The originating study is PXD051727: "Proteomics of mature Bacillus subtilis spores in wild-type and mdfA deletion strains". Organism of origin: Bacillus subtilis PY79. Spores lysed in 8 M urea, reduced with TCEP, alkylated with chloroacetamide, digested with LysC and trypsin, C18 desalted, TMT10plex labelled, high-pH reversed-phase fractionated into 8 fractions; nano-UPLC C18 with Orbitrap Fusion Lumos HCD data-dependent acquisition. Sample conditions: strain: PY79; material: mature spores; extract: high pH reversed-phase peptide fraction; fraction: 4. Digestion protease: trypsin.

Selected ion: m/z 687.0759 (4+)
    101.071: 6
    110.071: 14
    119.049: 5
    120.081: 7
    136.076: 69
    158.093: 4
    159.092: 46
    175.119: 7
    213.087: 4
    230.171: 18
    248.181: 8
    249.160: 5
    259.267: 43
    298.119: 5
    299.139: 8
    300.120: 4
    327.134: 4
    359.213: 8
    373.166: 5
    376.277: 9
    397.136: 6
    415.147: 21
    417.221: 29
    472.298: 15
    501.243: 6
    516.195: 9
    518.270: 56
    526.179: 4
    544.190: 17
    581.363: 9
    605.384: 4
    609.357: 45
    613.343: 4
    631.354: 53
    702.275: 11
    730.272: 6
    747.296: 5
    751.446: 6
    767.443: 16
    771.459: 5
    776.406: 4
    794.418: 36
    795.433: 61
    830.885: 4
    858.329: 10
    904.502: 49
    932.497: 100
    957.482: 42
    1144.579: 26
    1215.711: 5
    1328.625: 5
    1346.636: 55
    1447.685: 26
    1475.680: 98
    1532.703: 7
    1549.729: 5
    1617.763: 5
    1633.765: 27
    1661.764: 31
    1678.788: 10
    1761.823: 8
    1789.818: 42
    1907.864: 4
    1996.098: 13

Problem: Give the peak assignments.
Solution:
175.119 y1 +R
417.221 y4 +GQG
518.270 y5 +T
631.354 y6 +L
794.418 y7 +Y
957.482 y8 +Y
359.213 b1 +[TMT6plex]-E
472.298 b2 +L
609.357 b3 +H
795.433 b4 +W
932.497 b5 +H
830.885 b11++
158.093 y1-NH3
501.243 y5-NH3
613.343 y6-H2O
776.406 y7-H2O
1328.625 b9-NH3
581.363 a3
767.443 a4
904.502 a5
299.139 internal YY-CO
327.134 internal YY
101.071 Q immonium
110.071 H immonium
136.076 Y immonium
159.092 W immonium
230.171 tag ion

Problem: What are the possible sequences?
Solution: {"[TMT6plex]-ELHWHPNSDEWQYYLTGQGR": "90%"}

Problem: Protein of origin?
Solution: Oxalate decarboxylase OxdD (oxdD, O34767), residues 279 to 298.

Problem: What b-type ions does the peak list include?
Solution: b1, b2, b3, b4, b5 and b11.

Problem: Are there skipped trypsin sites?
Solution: No, none.